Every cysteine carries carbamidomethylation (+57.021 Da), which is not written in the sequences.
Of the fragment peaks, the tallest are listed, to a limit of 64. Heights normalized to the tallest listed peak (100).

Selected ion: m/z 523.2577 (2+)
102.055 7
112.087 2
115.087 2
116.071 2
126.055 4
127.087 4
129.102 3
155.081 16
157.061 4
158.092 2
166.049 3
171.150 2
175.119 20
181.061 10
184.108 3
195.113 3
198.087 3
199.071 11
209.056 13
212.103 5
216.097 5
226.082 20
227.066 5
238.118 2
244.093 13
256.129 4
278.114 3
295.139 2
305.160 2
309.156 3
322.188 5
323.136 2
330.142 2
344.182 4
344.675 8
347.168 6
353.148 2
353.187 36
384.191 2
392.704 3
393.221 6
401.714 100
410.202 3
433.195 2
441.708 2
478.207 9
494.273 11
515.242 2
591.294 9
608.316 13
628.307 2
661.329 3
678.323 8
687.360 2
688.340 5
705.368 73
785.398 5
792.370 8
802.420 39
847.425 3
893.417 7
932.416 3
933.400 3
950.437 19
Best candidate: ENPPNTAFR
ID confidence: 0.99
PTMs: none; Monoisotopic mass: 1044.4989 Da; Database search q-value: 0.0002; Residues whose order the peaks leave open: E1-N2
Matched peaks:
175.119	y1+
322.188	y2+
393.221	y3+
494.273	y4+
608.316	y5+
705.368	y6+
353.187	y6++
802.420	y7+
401.714	y7++
244.093	b2+
158.092	y1-NH3+
305.160	y2-NH3+
591.294	y5-NH3+
687.360	y6-H2O+
688.340	y6-NH3+
344.182	y6-H2O++
344.675	y6-NH3++
785.398	y7-NH3+
392.704	y7-H2O++
226.082	b2-H2O+
227.066	b2-NH3+
323.136	b3-H2O+
102.055	a1+
216.097	a2+
184.108	int. NP-CO
195.113	int. PP
212.103	int. NP
309.156	int. NPP
410.202	int. PPNT
628.307	int. PPNTAF
112.087	imm R-NH3

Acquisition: Sample from Chlamydomonas reinhardtii. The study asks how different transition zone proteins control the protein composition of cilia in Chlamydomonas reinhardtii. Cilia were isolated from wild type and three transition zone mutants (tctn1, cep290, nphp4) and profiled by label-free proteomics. Enzyme used for proteolysis: trypsin. MS2 spectra: HCD, acquired on Q Exactive HF.